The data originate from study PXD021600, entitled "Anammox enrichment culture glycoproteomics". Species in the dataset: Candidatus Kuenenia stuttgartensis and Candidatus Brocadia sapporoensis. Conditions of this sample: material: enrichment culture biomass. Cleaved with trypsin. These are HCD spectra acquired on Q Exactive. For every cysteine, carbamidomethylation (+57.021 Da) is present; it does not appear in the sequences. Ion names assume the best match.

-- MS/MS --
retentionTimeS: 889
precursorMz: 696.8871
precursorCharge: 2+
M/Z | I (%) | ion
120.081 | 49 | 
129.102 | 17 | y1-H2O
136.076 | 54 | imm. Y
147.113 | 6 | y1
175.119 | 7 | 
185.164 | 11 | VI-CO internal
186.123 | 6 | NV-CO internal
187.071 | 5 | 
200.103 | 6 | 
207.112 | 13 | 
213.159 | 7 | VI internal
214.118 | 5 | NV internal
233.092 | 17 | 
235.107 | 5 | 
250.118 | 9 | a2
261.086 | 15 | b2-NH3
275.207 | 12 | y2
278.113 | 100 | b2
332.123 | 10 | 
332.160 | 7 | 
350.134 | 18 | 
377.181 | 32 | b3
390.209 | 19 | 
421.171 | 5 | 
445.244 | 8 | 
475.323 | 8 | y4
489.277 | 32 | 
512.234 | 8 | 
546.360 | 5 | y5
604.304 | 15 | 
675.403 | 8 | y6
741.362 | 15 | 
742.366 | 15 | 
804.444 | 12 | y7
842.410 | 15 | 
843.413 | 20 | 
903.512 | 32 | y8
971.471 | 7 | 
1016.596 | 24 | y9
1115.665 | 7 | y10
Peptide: YNVIVEEATVKK
Est. probability: 99%
Modifications: none
Formula: C63H105N15O20
Calculated mass: 1391.7660 Da
Mass error: -4.6 ppm
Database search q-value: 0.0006
From protein: Exported protein (KsCSTR_37890, Q1Q637)
Position in protein: 249-260
Neutral mass: 1391.760 Da